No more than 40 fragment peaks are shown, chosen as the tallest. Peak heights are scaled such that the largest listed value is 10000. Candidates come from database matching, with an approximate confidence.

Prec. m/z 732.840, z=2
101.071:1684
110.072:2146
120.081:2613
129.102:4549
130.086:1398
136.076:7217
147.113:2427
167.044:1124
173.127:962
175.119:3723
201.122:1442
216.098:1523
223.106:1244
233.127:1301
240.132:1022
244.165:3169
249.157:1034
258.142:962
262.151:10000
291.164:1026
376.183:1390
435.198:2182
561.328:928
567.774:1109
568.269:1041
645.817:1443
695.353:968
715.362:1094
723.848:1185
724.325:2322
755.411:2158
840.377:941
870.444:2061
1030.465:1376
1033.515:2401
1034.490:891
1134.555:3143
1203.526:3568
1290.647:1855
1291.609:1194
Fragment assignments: F immonium at 120.081, Y immonium at 136.076, y1 at 175.119, y2 at 262.151, b3 at 435.198, precursor-NH3^2+ at 724.325, b6 at 840.377, b9 at 1203.526
Interpretation: RYDYLEFTDSR [90%]
Modifications: none; Elemental formula: C65H93N17O22; Calculated mass: 1463.6681 Da; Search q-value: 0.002; Protein match: Zinc finger ZZ-type and EF-hand domain-containing protein 1 (Zzef1, Q5SSH7); Order not shown by the fragments: R1-D3, Y4-E6, F7-D9

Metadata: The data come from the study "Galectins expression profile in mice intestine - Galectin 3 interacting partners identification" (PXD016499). Taxon: Mus musculus. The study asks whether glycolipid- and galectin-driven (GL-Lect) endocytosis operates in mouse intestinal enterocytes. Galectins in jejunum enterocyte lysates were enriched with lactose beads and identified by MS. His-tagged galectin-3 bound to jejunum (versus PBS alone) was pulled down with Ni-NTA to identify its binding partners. Experimental condition: strain: C57BL/6; material: jejunum enterocytes. Proteins were digested with trypsin. Precursors were fragmented using HCD.